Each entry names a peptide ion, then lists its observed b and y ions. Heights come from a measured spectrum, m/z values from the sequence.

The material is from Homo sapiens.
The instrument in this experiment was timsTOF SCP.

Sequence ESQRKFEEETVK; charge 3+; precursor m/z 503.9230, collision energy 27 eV
246.181 51 y2
315.172 100 b5(2+)
347.229 61 y3
388.706 79 b6(2+)
441.216 58 y7(2+)
453.227 55 b7(2+)
476.271 48 y4
501.242 11 b4
505.264 66 y8(2+)
517.749 78 b8(2+)
582.270 61 b9(2+)
583.314 75 y9(2+)
605.314 59 y5
629.337 39 b5
632.794 69 b10(2+)
647.344 69 y10(2+)
682.328 64 b11(2+)
690.859 93 y11(2+)
734.357 47 y6
881.425 41 y7
905.448 56 b7
1034.490 30 b8

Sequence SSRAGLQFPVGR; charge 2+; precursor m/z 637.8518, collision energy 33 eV
331.209 91 y3
402.210 49 b4
428.262 100 y4
572.315 49 b6
700.374 71 b7
703.389 73 y6
816.473 55 y7
847.442 92 b8
944.495 64 b9
944.531 69 y9
1043.563 87 b10

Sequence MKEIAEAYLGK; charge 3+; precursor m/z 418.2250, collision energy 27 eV
260.143 30 b2
317.218 100 y3
389.185 54 b3
480.282 75 y4
502.269 60 b4
551.319 43 y5
561.314 45 y10(2+)
573.307 24 b5
680.361 60 y6
702.349 25 b6
751.398 75 y7
773.386 26 b7
864.483 23 y8
993.525 11 y9

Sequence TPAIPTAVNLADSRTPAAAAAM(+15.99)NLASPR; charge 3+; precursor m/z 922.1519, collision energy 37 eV
270.145 92 b3
359.204 100 y3
383.229 85 b4
480.282 46 b5
754.907 85 b15(2+)
803.433 72 b16(2+)
978.562 37 b10
1007.510 52 y20(2+)
1057.045 68 y21(2+)
1191.613 56 y24(2+)

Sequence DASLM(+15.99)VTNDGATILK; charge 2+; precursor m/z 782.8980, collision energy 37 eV
260.197 32 y2
274.103 72 b3
373.281 66 y3
387.187 25 b4
474.329 68 y4
534.223 45 b5
545.366 46 y5
602.387 84 y6
717.414 100 y7
831.457 37 y8
932.505 27 y9
1031.573 34 y10
1178.609 32 y11

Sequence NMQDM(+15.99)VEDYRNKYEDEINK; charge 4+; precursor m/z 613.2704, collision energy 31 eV
261.156 56 y2
374.149 32 b3
374.180 6 y6(2+)
374.240 24 y3
489.176 39 b4
503.282 56 y4
618.309 59 y5
636.212 70 b5
736.362 100 y11(2+)
747.352 52 y6
793.876 84 y12(2+)
858.397 78 y13(2+)
907.931 56 y14(2+)
910.415 30 y7
916.883 61 b14(2+)
981.449 73 y15(2+)
1095.459 71 b17(2+)